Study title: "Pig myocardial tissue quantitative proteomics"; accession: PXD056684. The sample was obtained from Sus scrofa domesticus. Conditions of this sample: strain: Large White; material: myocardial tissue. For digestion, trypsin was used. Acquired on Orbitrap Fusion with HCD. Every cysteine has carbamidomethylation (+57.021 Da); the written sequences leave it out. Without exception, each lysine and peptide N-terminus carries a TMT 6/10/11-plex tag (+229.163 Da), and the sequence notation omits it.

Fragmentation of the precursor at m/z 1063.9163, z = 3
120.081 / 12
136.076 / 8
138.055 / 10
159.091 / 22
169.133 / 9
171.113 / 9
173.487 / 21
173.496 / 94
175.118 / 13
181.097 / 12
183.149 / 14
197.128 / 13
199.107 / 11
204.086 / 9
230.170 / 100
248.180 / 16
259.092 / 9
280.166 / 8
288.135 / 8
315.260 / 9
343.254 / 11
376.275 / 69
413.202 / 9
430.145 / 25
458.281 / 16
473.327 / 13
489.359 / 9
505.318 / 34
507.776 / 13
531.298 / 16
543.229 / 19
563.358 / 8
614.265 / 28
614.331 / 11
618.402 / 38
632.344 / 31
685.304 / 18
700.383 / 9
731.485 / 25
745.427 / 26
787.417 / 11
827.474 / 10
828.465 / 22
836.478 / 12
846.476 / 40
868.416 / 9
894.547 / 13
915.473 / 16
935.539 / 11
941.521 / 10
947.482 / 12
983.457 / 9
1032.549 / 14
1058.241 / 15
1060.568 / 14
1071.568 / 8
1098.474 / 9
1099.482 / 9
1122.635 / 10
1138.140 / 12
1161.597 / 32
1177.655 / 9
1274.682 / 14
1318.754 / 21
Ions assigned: 376.275 = y1; 505.318 = y2; 618.402 = y3; 836.478 = y5; 935.539 = y6; 1138.140 = y16++; 343.254 = b1; 458.281 = b2; 700.383 = b4; 787.417 = b5; 915.473 = b6; 827.474 = b11++; 941.521 = b13++; 1071.568 = b15++; 315.260 = a1; 1058.241 = parent-NH3+++; 230.170 = tag ion
Putative IDs: {"IDNQSQPLGNKVEMEIVSMLEK": "almost certain"}
Chemical formula: C130[13C]12H240N31[15N]3O43S2
Theoretical neutral mass: 3188.7394 Da
Error: -3.8 ppm
Share of listed intensity explained: 33%
Bonds covered: 13 of 21
Order not fixed by the main ion series: N3-Q4, P7-K11, V12-E13, M14-E15, S18-M19
Looks chimeric with: DSVTITWEIPTVDGGAPVNNYIIEK, 3+, precursor 1063.91. Ions: 531.298 = b3; 632.344 = b4; 731.485 = y4; 745.427 = b5; 846.476 = b6; 894.547 = y5; 1032.549 = b7; 1122.635 = y7; 1161.597 = b8; 1274.682 = b9; 1318.754 = y9